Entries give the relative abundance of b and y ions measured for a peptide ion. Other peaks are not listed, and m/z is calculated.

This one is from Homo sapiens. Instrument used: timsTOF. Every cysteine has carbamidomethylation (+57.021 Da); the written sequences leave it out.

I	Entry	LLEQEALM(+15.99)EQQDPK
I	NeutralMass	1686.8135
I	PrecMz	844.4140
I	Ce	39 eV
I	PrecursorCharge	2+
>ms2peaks
[356.22,62] "b3",
[359.19,52] "y3",
[487.25,50] "y4",
[613.32,34] "b5",
[684.36,100] "b6",
[744.35,65] "y6",
[797.44,49] "b7",
[891.39,32] "y7",
[1073.52,74] "b9",
[1075.51,29] "y9"

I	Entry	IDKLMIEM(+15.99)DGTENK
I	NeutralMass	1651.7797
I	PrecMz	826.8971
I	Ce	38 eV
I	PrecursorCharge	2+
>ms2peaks
[261.16,73] "y2",
[357.21,35] "b3",
[470.30,70] "b4",
[491.25,56] "y4",
[548.27,31] "y5",
[601.34,96] "b5",
[663.29,53] "y6",
[714.42,66] "b6",
[810.33,76] "y7",
[843.46,60] "b7",
[939.37,93] "y8",
[1052.46,54] "y9",
[1105.53,31] "b9",
[1183.50,100] "y10",
[1296.58,56] "y11",
[1392.64,63] "b12"

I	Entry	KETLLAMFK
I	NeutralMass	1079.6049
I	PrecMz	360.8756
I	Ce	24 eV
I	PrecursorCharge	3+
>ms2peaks
[258.14,60] "b2",
[359.19,99] "b3",
[472.28,81] "b4",
[496.26,34] "y4",
[585.36,100] "b5",
[609.34,48] "y5"

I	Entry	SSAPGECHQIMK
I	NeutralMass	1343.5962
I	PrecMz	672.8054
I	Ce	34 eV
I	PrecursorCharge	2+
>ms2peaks
[278.15,82] "y2",
[343.16,66] "b4",
[391.24,59] "y3",
[519.30,71] "y4",
[656.35,63] "y5",
[689.26,77] "b7",
[816.39,46] "y6",
[826.31,43] "b8",
[945.43,51] "y7",
[954.37,33] "b9",
[1002.45,25] "y8",
[1067.46,34] "b10",
[1099.50,100] "y9",
[1170.54,29] "y10",
[1198.50,36] "b11",
[1257.57,43] "y11"

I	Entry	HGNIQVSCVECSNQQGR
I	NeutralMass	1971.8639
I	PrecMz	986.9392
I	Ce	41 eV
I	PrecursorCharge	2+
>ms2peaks
[422.21,72] "b4",
[649.34,64] "b6",
[689.33,60] "y6",
[849.36,31] "y7",
[978.41,100] "y8",
[1124.52,60] "b10",
[1324.54,53] "y11"

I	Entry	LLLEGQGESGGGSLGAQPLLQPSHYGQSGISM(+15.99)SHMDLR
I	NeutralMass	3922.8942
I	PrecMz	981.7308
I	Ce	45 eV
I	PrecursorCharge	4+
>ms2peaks
[654.38,100] "b6",
[840.45,61] "b8",
[1080.50,59] "y19²⁺",
[1137.04,56] "y20²⁺",
[1185.57,47] "y21²⁺",
[1249.57,25] "y11"

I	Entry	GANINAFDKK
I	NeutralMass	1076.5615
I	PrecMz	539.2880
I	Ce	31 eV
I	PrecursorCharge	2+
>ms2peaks
[243.11,37] "b3",
[275.21,25] "y2",
[356.19,9] "b4",
[390.23,19] "y3",
[537.30,59] "y4",
[541.27,8] "b6",
[608.34,41] "y5",
[688.34,12] "b7",
[722.38,100] "y6",
[803.37,26] "b8",
[835.47,26] "y7",
[949.51,15] "y8"

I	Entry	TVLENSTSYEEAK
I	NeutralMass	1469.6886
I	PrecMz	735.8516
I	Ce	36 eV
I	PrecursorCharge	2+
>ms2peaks
[314.21,54] "b3",
[347.19,90] "y3",
[443.25,41] "b4",
[476.24,54] "y4",
[639.30,45] "y5",
[726.33,100] "y6",
[827.38,59] "y7",
[914.41,60] "y8",
[995.47,35] "b9",
[1028.45,41] "y9",
[1157.50,38] "y10",
[1270.58,38] "y11"